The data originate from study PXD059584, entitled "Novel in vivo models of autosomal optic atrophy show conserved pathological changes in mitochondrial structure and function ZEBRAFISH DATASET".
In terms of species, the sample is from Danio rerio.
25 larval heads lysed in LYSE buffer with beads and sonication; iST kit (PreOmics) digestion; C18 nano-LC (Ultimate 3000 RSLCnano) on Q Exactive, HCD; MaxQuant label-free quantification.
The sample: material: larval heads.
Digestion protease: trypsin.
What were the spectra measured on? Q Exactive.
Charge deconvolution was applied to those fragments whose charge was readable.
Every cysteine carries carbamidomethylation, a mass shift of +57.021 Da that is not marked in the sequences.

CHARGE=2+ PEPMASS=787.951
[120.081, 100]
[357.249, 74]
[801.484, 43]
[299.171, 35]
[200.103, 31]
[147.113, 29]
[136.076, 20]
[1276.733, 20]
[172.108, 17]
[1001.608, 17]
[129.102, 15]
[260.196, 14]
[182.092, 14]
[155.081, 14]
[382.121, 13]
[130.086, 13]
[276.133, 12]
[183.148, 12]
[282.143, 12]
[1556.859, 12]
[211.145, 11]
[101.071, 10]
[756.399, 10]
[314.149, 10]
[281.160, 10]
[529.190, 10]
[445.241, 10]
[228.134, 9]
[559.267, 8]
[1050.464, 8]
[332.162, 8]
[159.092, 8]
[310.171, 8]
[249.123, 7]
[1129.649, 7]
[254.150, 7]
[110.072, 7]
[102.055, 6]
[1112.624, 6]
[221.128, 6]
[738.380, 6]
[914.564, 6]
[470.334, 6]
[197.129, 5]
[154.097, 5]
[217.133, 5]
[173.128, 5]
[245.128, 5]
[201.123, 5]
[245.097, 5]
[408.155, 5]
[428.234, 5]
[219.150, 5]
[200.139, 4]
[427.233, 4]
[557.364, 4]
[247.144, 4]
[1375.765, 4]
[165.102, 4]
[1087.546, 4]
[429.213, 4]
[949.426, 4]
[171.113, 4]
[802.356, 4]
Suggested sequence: QAVFQSLPFSIPLK
Probability correct: 99%
Could also be: n/a
Mods: none
Backbone bonds with an ion: 11 of 13
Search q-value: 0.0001
Source protein: Carboxylic ester hydrolase (si:ch73-89b15.3, A0A0R4IPW5)
Location: 262-275
Observed mass: 1573.887 Da
Order not fixed by the main ion series: Q1-A2, P8-F9
Fragment annotation:
- 101.071: a1
- 120.081: Imm-F
- 129.102: y1-H2O
- 130.086: y1-NH3
- 147.113: y1
- 171.113: internal AV
- 172.108: a2
- 173.128: internal SL-CO
- 182.092: b2-H2O
- 183.148: internal LP-CO
- 200.103: b2
- 201.123: internal SL
- 211.145: internal LP
- 217.133: internal PF-CO
- 219.150: internal VF-CO
- 245.128: internal PF
- 247.144: internal VF
- 260.196: y2
- 276.133: internal FQ
- 281.160: b3-H2O
- 282.143: b3-NH3
- 299.171: b3
- 314.149: internal PFS-H2O
- 332.162: internal PFS
- 357.249: y3
- 428.234: b4-H2O
- 429.213: b4-NH3
- 445.241: internal SLPF
- 470.334: y4
- 557.364: y5
- 756.399: b7-H2O
- 801.484: y7
- 914.564: y8
- 1001.608: y9
- 1087.546: b10-H2O
- 1112.624: y10-NH3
- 1129.649: y10
- 1276.733: y11